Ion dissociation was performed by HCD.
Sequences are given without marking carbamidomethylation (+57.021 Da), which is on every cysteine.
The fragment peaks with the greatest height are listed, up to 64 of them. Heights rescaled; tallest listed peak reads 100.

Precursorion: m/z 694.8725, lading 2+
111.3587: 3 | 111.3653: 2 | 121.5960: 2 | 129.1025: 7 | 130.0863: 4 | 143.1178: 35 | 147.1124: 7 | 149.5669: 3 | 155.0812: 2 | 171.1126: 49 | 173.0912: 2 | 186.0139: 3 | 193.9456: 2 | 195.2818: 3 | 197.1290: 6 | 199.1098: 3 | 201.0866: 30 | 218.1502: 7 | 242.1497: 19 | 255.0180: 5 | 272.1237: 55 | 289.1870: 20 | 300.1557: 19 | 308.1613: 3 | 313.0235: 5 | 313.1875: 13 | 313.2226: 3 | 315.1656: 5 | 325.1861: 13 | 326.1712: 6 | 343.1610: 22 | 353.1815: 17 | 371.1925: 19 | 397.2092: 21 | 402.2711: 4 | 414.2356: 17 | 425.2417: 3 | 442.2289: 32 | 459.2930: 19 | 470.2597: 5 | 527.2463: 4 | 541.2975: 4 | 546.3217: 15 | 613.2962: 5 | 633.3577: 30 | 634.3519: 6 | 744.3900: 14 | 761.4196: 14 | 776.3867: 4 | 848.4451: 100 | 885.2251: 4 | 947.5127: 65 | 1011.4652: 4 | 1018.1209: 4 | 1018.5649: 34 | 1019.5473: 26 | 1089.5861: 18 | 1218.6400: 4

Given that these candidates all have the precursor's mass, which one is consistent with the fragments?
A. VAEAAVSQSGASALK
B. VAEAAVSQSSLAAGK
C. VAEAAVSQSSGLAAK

It is C, VAEAAVSQSSGLAAK.

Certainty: 99%
Interpreted peaks: 147.1124: y1+; 218.1502: y2+; 289.1870: y3+; 402.2711: y4+; 459.2930: y5+; 546.3217: y6+; 633.3577: y7+; 761.4196: y8+; 848.4451: y9+; 947.5127: y10+; 1018.5649: y11+; 1089.5861: y12+; 1218.6400: y13+; 171.1126: b2+; 300.1557: b3+; 371.1925: b4+; 442.2289: b5+; 541.2975: b6+; 129.1025: y1-H2O+; 130.0863: y1-NH3+; 744.3900: y8-NH3+; 353.1815: b4-H2O+; 143.1178: a2+; 414.2356: a5+; 173.0912: int. AE-CO; 201.0866: int. AE; 242.1497: int. AAV; 272.1237: int. AEA; 313.1875: int. GLAA; 315.1656: int. VSQ; 343.1610: int. AEAA